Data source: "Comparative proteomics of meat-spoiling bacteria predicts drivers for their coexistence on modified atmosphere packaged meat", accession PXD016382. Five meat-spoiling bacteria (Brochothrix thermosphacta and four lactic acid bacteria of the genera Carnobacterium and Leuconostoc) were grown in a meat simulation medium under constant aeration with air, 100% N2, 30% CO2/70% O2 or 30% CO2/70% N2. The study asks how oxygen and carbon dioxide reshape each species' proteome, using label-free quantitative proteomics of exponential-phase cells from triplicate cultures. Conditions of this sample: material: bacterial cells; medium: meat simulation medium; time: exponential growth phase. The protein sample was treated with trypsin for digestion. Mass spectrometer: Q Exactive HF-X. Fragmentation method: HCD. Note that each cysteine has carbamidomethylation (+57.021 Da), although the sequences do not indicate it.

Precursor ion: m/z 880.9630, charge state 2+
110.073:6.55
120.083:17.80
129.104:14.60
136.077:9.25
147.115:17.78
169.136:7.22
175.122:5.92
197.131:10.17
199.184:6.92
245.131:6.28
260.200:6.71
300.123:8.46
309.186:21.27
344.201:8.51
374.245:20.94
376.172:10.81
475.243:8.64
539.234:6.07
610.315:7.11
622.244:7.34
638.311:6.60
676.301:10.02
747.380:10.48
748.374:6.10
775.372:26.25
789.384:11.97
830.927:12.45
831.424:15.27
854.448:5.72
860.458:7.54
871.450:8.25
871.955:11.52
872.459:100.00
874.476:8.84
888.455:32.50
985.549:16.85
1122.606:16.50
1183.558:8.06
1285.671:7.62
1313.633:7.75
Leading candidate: ELAATTDANGDLIVTEK, 0.60
Precursor neutral mass: 1759.911 Da
Peak identities:
110.073:6.55 n/a
120.083:17.80 n/a
129.104:14.60 n/a
136.077:9.25 n/a
147.115:17.78 y1
169.136:7.22 n/a
175.122:5.92 n/a
197.131:10.17 n/a
199.184:6.92 n/a
245.131:6.28 n/a
260.200:6.71 n/a
300.123:8.46 n/a
309.186:21.27 n/a
344.201:8.51 n/a
374.245:20.94 n/a
376.172:10.81 n/a
475.243:8.64 n/a
539.234:6.07 n/a
610.315:7.11 n/a
622.244:7.34 n/a
638.311:6.60 n/a
676.301:10.02 n/a
747.380:10.48 n/a
748.374:6.10 n/a
775.372:26.25 n/a
789.384:11.97 n/a
830.927:12.45 n/a
831.424:15.27 n/a
854.448:5.72 n/a
860.458:7.54 n/a
871.450:8.25 n/a
871.955:11.52 prec-H2O^2
872.459:100.00 n/a
874.476:8.84 y8
888.455:32.50 n/a
985.549:16.85 n/a
1122.606:16.50 n/a
1183.558:8.06 n/a
1285.671:7.62 n/a
1313.633:7.75 n/a